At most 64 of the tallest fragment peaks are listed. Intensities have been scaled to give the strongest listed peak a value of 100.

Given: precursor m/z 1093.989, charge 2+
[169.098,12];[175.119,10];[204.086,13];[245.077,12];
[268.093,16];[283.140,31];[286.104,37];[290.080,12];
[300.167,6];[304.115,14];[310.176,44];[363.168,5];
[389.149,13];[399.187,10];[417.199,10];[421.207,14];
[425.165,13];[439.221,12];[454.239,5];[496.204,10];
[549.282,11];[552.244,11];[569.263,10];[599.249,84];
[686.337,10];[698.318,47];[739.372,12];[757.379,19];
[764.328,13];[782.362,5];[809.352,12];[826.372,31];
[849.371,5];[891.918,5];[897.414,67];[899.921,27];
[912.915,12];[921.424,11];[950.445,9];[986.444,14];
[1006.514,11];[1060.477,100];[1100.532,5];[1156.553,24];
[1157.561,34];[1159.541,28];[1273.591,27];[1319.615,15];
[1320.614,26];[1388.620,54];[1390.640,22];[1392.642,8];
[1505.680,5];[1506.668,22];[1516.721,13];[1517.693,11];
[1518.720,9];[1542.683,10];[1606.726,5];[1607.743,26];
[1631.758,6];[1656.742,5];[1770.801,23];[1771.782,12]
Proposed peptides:
1. DSTIYTDAYGINDAHTC[+57.0215]IR at M+1, medium
Peak assignments: 175.119 (y1), 286.104 (b3-H2O), 304.115 (b3), 399.187 (b4-H2O), 417.199 (b4), 549.282 (y4), 686.337 (y5), 739.372 (y6-H2O), 757.379 (y6), 849.371 (b8-H2O), 986.444 (y8), 1156.553 (y10), 1157.561 (y10 isotope), 1319.615 (y11), 1320.614 (y11 isotope), 1390.640 (y12), 1505.680 (y13), 1606.726 (y14), 1607.743 (y14 isotope)

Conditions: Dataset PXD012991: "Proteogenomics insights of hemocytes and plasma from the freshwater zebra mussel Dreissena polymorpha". Origin (species): Dreissena polymorpha. The peptides result from digestion with trypsin. Measured on Q Exactive.